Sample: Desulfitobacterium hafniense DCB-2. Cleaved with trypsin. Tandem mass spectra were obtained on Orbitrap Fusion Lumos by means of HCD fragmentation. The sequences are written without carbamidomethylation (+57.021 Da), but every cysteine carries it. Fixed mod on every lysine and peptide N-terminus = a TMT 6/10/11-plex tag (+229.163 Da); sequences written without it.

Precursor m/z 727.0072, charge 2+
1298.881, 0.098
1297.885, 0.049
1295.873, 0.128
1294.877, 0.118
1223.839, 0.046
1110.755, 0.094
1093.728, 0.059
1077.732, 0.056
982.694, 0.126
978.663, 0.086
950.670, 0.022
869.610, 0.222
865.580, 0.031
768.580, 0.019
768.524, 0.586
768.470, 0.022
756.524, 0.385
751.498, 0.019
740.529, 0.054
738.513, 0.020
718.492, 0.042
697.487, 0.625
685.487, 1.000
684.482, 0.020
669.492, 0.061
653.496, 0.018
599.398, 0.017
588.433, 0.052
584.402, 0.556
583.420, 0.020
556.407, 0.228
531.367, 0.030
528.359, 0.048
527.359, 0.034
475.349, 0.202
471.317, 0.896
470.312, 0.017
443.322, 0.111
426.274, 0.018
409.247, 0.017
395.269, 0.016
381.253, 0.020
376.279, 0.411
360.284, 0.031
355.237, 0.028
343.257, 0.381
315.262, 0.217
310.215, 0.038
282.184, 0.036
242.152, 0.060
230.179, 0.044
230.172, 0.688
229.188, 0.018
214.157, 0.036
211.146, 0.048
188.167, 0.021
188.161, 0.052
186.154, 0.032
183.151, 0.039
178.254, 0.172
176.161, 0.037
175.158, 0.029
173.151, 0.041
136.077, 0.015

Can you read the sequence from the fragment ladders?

Precursor m/z = 727.0072, charge = 2+, neutral mass = 1452.000 Da.

Starting from water plus a proton (19.018), the y series reads from the C-terminus:
y1 376.279: +357.261 = K(+229.16)
y2 475.349: +99.070 = V
y3 588.433: +113.084 = L/I
y4 685.487: +97.054 = P
y5 756.524: +71.037 = A
y6 869.610: +113.086 = L/I
y7 982.694: +113.084 = L/I
y8 1110.755: +128.061 = Q
Intact peptide (MH+) less the final y ion: 342.25 = L/I with the terminal +229.16

Take a proton (1.007) as the start and read the b series from the N-terminus:
b1 343.257: +342.250 = L/I with the terminal +229.16
b2 471.317: +128.060 = Q
b3 584.402: +113.085 = L/I
b4 697.487: +113.085 = L/I
b5 768.524: +71.037 = A
b6 865.580: +97.056 = P
b7 978.663: +113.083 = L/I
b8 1077.732: +99.069 = V
From the last b ion up to MH+ less water: 357.26 = K(+229.16)

Sequence matched: LQILAPLVK (theoretical mass 1451.985 Da). The ladders do not distinguish L from I.

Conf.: very strong, 99%
Ion assignments: {"internal PL-CO": 183.151, "internal PL": 211.146, "internal QI-CO": 214.157, "intact tag": 230.172, "internal QI": 242.152, "internal LAP": 282.184, "internal PLV": 310.215, "a1": 315.262, "b1": 343.257, "internal QIL": 355.237, "y1": 376.279, "internal APLV": 381.253, "internal ILAP": 395.269, "internal QILA": 426.274, "a2": 443.322, "b2": 471.317, "y2": 475.349, "a3": 556.407, "b3": 584.402, "y3": 588.433, "a4": 669.492, "y4": 685.487, "b4": 697.487, "parent-NH3++": 718.492, "a5": 740.529, "b5-NH3": 751.498, "y5": 756.524, "b5": 768.524, "b6": 865.580, "y6": 869.610, "a7": 950.670, "b7": 978.663, "y7": 982.694, "b8": 1077.732, "y8-NH3": 1093.728, "y8": 1110.755}